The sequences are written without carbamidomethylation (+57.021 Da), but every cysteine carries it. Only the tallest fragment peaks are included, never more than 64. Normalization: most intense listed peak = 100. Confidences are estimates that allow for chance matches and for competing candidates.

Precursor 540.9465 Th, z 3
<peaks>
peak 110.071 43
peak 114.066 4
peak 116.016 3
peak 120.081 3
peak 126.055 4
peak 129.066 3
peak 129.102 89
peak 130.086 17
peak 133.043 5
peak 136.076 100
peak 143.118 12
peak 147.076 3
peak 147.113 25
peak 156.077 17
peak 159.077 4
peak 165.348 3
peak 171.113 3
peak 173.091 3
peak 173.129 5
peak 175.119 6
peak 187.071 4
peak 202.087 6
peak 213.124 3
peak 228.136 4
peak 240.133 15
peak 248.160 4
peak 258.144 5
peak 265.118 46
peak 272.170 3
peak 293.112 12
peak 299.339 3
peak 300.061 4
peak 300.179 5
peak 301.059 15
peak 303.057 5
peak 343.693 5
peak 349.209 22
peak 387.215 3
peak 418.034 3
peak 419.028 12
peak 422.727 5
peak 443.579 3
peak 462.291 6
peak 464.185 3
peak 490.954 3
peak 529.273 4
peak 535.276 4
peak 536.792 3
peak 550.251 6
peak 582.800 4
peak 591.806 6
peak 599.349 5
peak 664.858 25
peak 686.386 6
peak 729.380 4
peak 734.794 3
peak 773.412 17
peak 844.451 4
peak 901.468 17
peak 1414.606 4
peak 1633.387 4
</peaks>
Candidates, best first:
#1 YEKEGLGASSHITTK - 99%
PTMs: none
Calculated mass: 1619.8155 Da
Error: +1.3 ppm
Share of listed intensity explained: 79%
Bond coverage: 12 of 14
Observed mass: 1619.818 Da
Residues whose order the peaks leave open: K3-E4, G5-L6
Identified fragments: immonium Y at 136.076, y1-H2O at 129.102, a2 at 265.118, immonium H at 110.071, y13++ at 664.858, y1 at 147.113, y3 at 349.209, y9 at 901.468, y1-NH3 at 130.086, y7 at 773.412, int EK-H2O at 240.133, int GL-CO at 143.118, b2 at 293.112, y12-H2O++ at 591.806, y4 at 462.291, y6 at 686.386, b4 at 550.251, int EK at 258.144, y5 at 599.349, y8++ at 422.727, y6++ at 343.693, y5++ at 300.179, y14++ at 729.380, int EG at 187.071, y2 at 248.160, int AS at 159.077, precursor-NH3+++ at 535.276, y8 at 844.451, int GA at 129.066, y7++ at 387.215, int GL at 171.113, y13+++ at 443.579

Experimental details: The sample comes from Homo sapiens. Experimental condition: material: urine; clinical group: healthy; extract: protein fraction (ultrafiltration retentate, digested); fraction: fraction 7-9; method: LC-MS/MS, Q Exactive. Fragmented by HCD.